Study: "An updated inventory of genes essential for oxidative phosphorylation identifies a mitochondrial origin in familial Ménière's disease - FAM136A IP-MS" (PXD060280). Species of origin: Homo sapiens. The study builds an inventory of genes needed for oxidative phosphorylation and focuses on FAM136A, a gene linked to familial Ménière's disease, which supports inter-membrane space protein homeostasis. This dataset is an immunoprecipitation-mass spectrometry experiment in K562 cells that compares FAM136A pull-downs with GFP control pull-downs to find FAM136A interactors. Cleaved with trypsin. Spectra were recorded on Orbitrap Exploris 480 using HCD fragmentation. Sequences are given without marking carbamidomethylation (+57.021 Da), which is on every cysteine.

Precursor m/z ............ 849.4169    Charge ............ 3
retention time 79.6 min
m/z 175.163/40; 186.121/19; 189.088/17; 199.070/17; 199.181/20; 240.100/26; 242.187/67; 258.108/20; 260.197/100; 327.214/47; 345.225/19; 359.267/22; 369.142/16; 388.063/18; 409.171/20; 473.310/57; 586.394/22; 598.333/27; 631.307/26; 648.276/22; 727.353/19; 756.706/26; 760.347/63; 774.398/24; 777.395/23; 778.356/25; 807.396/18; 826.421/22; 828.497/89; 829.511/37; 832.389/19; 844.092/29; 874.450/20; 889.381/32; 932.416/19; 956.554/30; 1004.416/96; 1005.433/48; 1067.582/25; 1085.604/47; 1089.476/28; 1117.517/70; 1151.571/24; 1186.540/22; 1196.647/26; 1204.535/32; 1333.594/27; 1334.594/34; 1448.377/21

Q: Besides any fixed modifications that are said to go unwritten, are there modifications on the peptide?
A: No modifications to list.

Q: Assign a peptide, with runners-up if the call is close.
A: KDSTQAEEDLSEQEQNQLNVLK
Est. probability: 0.99

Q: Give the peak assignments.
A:
189.088,int ST
240.100,int EQ-H2O
242.187,y2-H2O
258.108,int EQ
260.197,y2
359.267,y3
473.310,y4
586.394,y5
598.333,y10-H2O++
631.307,b6
760.347,b7
828.497,y7
889.381,b8
956.554,y8
1004.416,b9
1067.582,y9-H2O
1085.604,y9
1117.517,b10
1186.540,b11-H2O
1196.647,y10-NH3
1204.535,b11
1333.594,b12
1334.594,b12 M+1

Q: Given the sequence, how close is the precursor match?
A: Using the theoretical m/z of 849.4121, one obtains an error of +5.7 ppm.

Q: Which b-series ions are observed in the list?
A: b6, b7, b8, b9, b10, b11 and b12.

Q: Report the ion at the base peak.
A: m/z 260.197 is due to y2, that is, the last 2 residues (LK), charge 1+.